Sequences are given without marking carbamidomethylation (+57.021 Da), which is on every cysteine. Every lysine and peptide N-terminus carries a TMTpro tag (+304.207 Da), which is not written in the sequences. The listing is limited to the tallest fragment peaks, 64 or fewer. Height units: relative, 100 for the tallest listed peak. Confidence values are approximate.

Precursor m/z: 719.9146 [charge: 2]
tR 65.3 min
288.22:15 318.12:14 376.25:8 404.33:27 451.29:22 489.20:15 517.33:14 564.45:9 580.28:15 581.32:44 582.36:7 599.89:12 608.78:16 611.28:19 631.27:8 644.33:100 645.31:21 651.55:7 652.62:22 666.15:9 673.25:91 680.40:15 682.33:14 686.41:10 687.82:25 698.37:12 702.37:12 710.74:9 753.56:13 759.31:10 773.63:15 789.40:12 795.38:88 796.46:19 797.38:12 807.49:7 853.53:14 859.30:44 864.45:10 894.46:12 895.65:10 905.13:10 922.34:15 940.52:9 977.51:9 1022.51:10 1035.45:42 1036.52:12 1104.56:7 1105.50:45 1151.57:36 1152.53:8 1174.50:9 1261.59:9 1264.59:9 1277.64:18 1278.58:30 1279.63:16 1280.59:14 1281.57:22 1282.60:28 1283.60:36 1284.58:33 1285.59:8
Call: VLYDVQELR
Chance of being right: 99%
Modified residues: only the fixed ones; Explained intensity: 36%; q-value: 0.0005; Protein's organism: Homo sapiens; Termini: one end was not made by the enzyme; Order not shown by the fragments: none
Annotation: 644.33 y5, 795.38 b4, 1035.45 y8, 1151.57 b7, 404.33 b1, 645.31 y5 13C, 796.46 b4 13C, 922.34 y7, 680.40 b3, 288.22 y2, 517.33 b2, 894.46 b5, 1036.52 y8 13C, 1022.51 b6, 759.31 y6, 1264.59 b8, 710.74 parent-H2O++, 376.25 a1, 1152.53 b7 13C

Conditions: The sample originates from Homo sapiens. The sample: material: retina (macular punch inferior to fovea); mixed in multiplex: post-mortem interval 12 h and 18 h, 7 donors; fraction: high pH fraction 22% acetonitrile. Protease for the digest: trypsin. Instrument: Orbitrap Eclipse, CID. Expect fragment mass errors of up to 0.5 m/z.